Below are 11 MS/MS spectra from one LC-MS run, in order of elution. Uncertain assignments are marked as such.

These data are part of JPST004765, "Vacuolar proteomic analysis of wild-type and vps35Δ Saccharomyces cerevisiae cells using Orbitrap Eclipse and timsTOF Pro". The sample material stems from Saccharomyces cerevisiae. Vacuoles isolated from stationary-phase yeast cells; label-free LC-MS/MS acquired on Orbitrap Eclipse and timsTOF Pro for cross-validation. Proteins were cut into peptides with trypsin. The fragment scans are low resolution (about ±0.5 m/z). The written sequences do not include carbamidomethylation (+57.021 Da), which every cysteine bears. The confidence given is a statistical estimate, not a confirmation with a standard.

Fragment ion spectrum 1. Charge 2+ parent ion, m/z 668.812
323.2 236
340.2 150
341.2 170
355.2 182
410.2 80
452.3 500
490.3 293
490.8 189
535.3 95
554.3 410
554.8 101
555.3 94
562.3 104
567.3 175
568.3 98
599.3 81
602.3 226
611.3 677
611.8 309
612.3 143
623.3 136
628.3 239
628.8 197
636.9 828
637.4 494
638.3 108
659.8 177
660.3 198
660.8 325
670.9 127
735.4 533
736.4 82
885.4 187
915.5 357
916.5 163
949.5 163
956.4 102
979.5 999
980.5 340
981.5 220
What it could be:
1. DNKPM(+15.99)PADAYAK (prob. 99%)
Modified residues: oxidation on M5
Protein's organism: Saccharomyces cerevisiae
Assigned peaks: 979.5: y_9; 611.3: y_11^2+; 735.4: y_7; 452.3: y_4; 554.3: y_10^2+; 980.5: y_9 M+1; 490.3: y_9^2+; 602.3: b_5; 885.4: b_8; 659.8: p-18^2+; 567.3: y_5; 341.2: b_3-17; 340.2: b_3-18; 638.3: y_6; 956.4: b_9; 736.4: y_7 M+1

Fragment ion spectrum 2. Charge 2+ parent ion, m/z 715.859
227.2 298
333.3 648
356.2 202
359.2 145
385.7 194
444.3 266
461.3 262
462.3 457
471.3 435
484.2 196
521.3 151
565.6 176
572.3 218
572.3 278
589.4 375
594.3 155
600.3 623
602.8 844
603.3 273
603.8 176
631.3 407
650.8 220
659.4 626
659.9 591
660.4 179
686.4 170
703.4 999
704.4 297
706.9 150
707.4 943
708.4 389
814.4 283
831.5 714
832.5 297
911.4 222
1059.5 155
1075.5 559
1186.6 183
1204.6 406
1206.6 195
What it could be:
1. ILEDEQNQQSVK (prob. 99%)
Modified residues: none
Protein's organism: Saccharomyces cerevisiae
Assigned peaks: 703.4: y_6; 602.8: y_10^2+; 831.5: y_7; 333.3: y_3; 659.4: y_11^2+; 600.3: b_5; 1075.5: y_9; 471.3: b_4; 1204.6: y_10; 589.4: y_5; 227.2: b_2; 704.4: y_6 M+1; 832.5: y_7 M+1; 814.4: y_7-17 or a_7; 444.3: y_4-17; 461.3: y_4; 572.3: a_5 or y_5-17; 356.2: b_3; 1186.6: y_10-18; 686.4: y_6-17; 706.9: p-18^2+

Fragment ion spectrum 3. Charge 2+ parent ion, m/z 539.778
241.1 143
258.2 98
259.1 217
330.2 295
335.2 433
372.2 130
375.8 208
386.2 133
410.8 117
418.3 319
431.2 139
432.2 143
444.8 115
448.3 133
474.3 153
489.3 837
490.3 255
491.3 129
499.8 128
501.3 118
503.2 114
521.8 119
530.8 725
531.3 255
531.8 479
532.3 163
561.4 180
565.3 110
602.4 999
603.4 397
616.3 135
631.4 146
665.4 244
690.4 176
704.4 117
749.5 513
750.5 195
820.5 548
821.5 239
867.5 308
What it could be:
1. EEAFLADRK (prob. 99%)
Modified residues: none
Protein's organism: Saccharomyces cerevisiae
Assigned peaks: 602.4: y_5; 489.3: y_4; 530.8: p-18^2+; 820.5: y_7; 749.5: y_6; 603.4: y_5 M+1; 418.3: y_3; 330.2: b_3; 490.3: y_4 M+1; 821.5: y_7 M+1; 259.1: b_2; 750.5: y_6 M+1; 241.1: b_2-18; 410.8: y_7^2+

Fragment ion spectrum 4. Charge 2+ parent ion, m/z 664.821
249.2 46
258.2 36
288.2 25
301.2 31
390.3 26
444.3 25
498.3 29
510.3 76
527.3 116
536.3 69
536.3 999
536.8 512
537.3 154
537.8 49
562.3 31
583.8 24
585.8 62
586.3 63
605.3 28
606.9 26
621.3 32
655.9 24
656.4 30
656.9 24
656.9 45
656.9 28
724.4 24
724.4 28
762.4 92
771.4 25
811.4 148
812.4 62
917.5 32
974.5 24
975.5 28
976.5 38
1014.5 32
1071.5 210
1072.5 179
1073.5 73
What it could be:
1. TGVPYSDVEAYK (prob. 99%)
Modified residues: none
Protein's organism: Saccharomyces cerevisiae
Assigned peaks: 536.3: y_9^2+; 1071.5: y_9; 1072.5: y_9 M+1; 811.4: y_7; 527.3: y_9-18^2+; 510.3: y_4; 812.4: y_7 M+1; 585.8: y_10^2+; 258.2: b_3; 724.4: y_6; 605.3: b_6; 974.5: y_8; 655.9: p-18^2+

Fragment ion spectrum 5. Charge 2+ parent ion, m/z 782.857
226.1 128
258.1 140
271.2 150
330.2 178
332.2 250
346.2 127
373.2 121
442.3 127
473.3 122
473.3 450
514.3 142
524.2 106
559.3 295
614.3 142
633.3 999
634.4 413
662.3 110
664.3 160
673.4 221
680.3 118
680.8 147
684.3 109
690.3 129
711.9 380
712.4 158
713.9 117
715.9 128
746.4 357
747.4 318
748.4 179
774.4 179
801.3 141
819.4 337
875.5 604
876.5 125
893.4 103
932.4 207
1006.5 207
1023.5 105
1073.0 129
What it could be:
1. AAVDDSMELCGQIR (prob. 99%)
Modified residues: only the fixed ones
Protein's organism: Saccharomyces cerevisiae
Assigned peaks: 633.3: y_5; 875.5: y_7; 473.3: y_4; 634.4: y_5 M+1; 711.9: y_12^2+; 746.4: y_6; 819.4: b_8; 559.3: b_6; 932.4: b_9; 1006.5: y_8; 271.2: y_2-17; 801.3: b_8-18; 690.3: b_7; 876.5: y_7 M+1; 662.3: y_11^2+ or a_7

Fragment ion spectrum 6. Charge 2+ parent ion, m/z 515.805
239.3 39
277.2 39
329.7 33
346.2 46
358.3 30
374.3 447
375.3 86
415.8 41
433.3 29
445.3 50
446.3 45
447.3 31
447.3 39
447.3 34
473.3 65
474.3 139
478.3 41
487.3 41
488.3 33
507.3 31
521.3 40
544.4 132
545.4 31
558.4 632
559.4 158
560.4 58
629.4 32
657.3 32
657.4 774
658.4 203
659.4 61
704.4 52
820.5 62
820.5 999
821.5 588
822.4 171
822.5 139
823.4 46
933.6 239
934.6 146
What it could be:
1. (+42.01)-MSLAVLLNK (prob. 35%)
2. another sequence or form (prob. 65%)
Assigned peaks: 374.3: b_3 or y_3; 544.4: b_5; 445.3: b_4; 346.2: a_3; 487.3: y_4; 629.4: a_6; 657.3: b_6; 545.4: b_5 M+1

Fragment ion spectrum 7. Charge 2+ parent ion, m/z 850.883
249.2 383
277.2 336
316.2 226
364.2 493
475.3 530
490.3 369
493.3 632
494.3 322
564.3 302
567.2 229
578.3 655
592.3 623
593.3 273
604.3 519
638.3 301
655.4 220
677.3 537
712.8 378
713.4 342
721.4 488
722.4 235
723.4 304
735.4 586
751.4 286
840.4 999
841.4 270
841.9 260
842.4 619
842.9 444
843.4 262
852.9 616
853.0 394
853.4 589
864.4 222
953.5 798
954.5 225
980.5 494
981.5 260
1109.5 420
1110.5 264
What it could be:
1. LYSEVEMNMNSVER (prob. 99%)
Modified residues: none
Protein's organism: Saccharomyces cerevisiae
Assigned peaks: 493.3: b_4; 592.3: b_5; 735.4: y_6; 475.3: b_4-18; 604.3: y_5; 980.5: y_8; 364.2: b_3; 721.4: b_6; 1109.5: y_9; 249.2: a_2; 712.8: y_12^2+; 490.3: y_4; 277.2: b_2; 564.3: a_5; 593.3: b_5 M+1; 1110.5: y_9 M+1; 981.5: y_8 M+1; 841.9: p-18^2+; 722.4: b_6 M+1

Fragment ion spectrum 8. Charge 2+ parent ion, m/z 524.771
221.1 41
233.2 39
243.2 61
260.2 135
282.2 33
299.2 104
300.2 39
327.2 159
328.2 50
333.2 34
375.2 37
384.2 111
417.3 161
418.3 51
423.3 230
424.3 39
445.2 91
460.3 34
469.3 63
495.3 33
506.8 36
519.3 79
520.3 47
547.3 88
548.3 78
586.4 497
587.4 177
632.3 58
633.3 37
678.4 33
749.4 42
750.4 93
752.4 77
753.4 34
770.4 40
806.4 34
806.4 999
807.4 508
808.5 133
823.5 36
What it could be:
1. EIGYYYLK (prob. 99%)
Modified residues: none
Protein's organism: Saccharomyces cerevisiae
Assigned peaks: 806.4: y_6; 807.4: y_6 M+1; 586.4: y_4; 423.3: y_3; 587.4: y_4 M+1; 260.2: y_2; 445.2: b_4-18; 749.4: y_5; 424.3: y_3 M+1; 300.2: b_3; 375.2: y_5^2+; 460.3: y_7^2+; 282.2: b_3-18

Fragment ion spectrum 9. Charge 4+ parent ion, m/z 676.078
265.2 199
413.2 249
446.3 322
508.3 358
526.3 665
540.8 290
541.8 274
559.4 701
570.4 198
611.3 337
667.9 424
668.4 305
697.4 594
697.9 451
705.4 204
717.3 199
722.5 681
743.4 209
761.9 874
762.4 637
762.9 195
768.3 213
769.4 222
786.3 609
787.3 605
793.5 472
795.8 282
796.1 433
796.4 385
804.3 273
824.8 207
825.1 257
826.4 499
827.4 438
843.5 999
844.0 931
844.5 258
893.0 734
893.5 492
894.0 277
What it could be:
1. NDSPSDTSIVYETVIHDNDLNKPK (prob. 90%)
Modified residues: none
Protein's organism: Saccharomyces cerevisiae
Assigned peaks: 843.5: y_14^2+; 761.9: y_13^2+; 893.0: y_15^2+; 697.4: y_12^2+; 796.1: y_21^3+; 508.3: y_13^3+; 540.8: y_9^2+; 804.3: b_8; 825.1: y_22^3+; 705.4: b_13^2+; 717.3: b_7

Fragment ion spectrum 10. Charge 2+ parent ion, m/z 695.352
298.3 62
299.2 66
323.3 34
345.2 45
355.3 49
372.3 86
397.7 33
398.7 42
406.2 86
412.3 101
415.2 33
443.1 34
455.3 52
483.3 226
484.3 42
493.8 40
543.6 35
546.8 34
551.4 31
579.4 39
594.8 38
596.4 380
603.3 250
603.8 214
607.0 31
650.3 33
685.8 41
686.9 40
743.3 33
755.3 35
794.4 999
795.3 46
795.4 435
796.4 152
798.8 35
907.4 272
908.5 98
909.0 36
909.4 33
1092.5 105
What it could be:
1. AILGQLPCMSGSR (prob. 99%)
Modified residues: only the fixed ones
Protein's organism: Saccharomyces cerevisiae
Assigned peaks: 794.4: y_7; 596.4: b_6; 907.4: y_8; 603.3: y_11^2+; 483.3: b_5; 1092.5: y_10; 908.5: y_8 M+1; 406.2: y_4; 298.3: b_3; 455.3: a_5; 355.3: b_4; 795.3: y_7 M+1; 484.3: b_5 M+1; 579.4: b_6-17; 546.8: y_10^2+; 397.7: y_7^2+

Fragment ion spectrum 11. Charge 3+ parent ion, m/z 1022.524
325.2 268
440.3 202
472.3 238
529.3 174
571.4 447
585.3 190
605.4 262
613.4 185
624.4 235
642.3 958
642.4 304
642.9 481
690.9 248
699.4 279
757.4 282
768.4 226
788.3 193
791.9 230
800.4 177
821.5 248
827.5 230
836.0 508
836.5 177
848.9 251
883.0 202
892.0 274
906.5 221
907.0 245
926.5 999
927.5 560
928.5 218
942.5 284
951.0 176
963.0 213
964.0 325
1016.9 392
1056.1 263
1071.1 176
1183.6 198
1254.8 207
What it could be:
1. VSALSIADSIALLDNGEITQQGTYDEITK (prob. 90%)
Modified residues: none
Protein's organism: Saccharomyces cerevisiae
Assigned peaks: 926.5: y_8; 927.5: y_8 M+1; 571.4: b_6; 1016.9: p-18^3+; 642.4: b_7; 942.5: b_19^2+; 757.4: b_8; 892.0: b_18^2+; 605.4: y_5; 848.9: y_15^2+; 472.3: y_4-18; 624.4: b_7-18; 791.9: y_14^2+; 768.4: y_6; 906.5: y_16^2+; 963.0: y_17^2+; 1254.8: b_13; 440.3: b_5-18; 883.0: b_18-18^2+